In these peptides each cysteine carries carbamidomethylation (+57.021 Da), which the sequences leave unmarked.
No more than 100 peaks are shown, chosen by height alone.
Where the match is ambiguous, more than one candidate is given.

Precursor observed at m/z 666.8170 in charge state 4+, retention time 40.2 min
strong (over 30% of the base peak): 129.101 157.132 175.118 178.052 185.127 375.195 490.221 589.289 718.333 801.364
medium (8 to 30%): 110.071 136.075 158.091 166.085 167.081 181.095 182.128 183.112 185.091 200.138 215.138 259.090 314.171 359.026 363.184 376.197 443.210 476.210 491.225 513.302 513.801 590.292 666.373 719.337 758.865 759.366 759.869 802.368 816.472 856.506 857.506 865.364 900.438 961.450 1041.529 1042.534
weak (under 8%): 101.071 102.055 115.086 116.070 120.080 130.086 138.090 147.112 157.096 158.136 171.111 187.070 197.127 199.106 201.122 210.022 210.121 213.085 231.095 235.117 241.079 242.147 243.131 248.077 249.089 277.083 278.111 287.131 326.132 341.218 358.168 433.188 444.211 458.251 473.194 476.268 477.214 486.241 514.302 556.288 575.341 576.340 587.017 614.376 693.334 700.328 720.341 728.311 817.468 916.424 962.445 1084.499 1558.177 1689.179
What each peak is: 175.118: y1+ +R; 375.195: y3+ +AE; 490.221: y4+ +D; 589.289: y5+ +V; 718.333: y6+ +E; 865.364: y7+ +M(+15.99); 433.188: y7++; 185.127: b2+ +AI; 314.171: b3+ +E; 443.210: b4+ +E; 556.288: b5+ +I; 1041.529: b9+; 758.865: b13++; 900.438: b16++ +PSV; 158.091: y1-NH3+; 287.131: y2-NH3+; 358.168: y3-NH3+; 473.194: y4-NH3+; 700.328: y6-H2O+; 801.364: y7-CH4SO+; 693.334: b12-NH3++; 157.132: a2+; 157.096: internal PS-CO; 167.081: internal PS-H2O; 171.111: internal IG; 181.095: internal PT-H2O; 185.091: internal PS; 187.070: internal DA; 199.106: internal PT; 215.138: internal IE-CO; 231.095: internal EE-CO; 235.117: internal HP; 241.079: internal EE-H2O; 243.131: internal IE; 249.089: internal M(+15.99)E-CO; 259.090: internal EE; 277.083: internal M(+15.99)E; 278.111: internal YN; 476.210: internal PTYN; 486.241: internal GKYH; 102.055: E immonium; 110.071: H immonium; 136.075: Y immonium; 158.136: a2+ iso1; 376.197: y3+ iso1; 444.211: b4+ iso1; 477.214: internal PTYN iso1; 491.225: y4+ iso1; 590.292: y5+ iso1; 719.337: y6+ iso1; 720.341: y6+ iso2; 759.366: b13++ iso1; 759.869: b13++ iso2; 802.368: y7-CH4SO+ iso1; 1042.534: b9+ iso1
Rank 1: AIEEIGKYHPTYNPSVM(+15.99)EVDAER
Estimated confidence: firm
Elemental formula: C116H178N30O40S; Bonds covered: 12 of 22; Taxon: Streptomyces coelicolor; Residues the ladder does not order: A1-I2, G6-H9, P10-N13, P14-V16, A21-E22

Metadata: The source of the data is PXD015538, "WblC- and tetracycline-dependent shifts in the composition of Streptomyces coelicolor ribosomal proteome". Sample source (organism): Streptomyces coelicolor A3(2). The digest was prepared with trypsin. Mass spectrometer Q Exactive, fragmentation HCD.